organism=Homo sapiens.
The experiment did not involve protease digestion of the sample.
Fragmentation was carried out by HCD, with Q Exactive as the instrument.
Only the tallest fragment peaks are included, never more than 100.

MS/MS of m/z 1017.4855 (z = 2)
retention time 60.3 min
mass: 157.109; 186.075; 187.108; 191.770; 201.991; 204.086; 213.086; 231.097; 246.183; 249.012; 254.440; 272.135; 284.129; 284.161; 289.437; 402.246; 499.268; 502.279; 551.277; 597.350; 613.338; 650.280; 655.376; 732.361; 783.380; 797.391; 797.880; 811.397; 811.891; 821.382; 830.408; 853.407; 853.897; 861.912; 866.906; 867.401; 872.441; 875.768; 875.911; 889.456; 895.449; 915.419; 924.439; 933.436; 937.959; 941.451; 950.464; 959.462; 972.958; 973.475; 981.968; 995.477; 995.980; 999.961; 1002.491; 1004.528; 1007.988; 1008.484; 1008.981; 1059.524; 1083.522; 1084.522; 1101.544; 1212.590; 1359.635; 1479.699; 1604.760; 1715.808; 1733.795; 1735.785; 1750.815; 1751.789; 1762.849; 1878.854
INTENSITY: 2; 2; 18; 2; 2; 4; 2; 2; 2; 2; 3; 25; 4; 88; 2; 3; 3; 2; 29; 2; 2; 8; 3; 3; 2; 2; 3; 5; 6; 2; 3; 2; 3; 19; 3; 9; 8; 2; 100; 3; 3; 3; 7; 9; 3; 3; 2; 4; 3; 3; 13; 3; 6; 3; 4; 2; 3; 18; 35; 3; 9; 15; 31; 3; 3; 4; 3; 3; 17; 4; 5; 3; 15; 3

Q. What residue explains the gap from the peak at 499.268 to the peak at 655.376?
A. Between the peaks lies a gap of 156.108, matching arginine (R), for which the residue mass is 156.101.

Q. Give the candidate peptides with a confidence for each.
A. RDLNRSFPDQFSTGEPPA (prob. 99%)

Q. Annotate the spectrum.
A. 187.11 y2 +PA; 284.16 y3 +P; 933.44 y9; 1762.85 y16; 272.14 b2 +RD; 499.27 b4 +LN; 655.38 b5 +R; 889.46 b7 +SF; 1101.54 b9 +PD; 551.28 b9 2+; 732.36 b12 2+ +QFS; 811.40 b14 2+ +TG; 1750.82 b15 +E; 875.91 b15 2+; 924.44 b16 2+ +P; 972.96 b17 2+ +P; 915.42 y9-H2O; 872.44 b7-NH3; 1083.52 b9-H2O; 1084.52 b9-NH3; 1212.59 b10-NH3; 1359.64 b11-NH3; 1604.76 b14-NH3; 1733.80 b15-NH3; 866.91 b15-H2O 2+; 867.40 b15-NH3 2+; 1008.48 p-H2O 2+; 1008.98 p-NH3 2+; 213.09 PD internal; 811.89 b14 2+ isotope

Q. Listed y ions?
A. y2, y3, y9 and y16.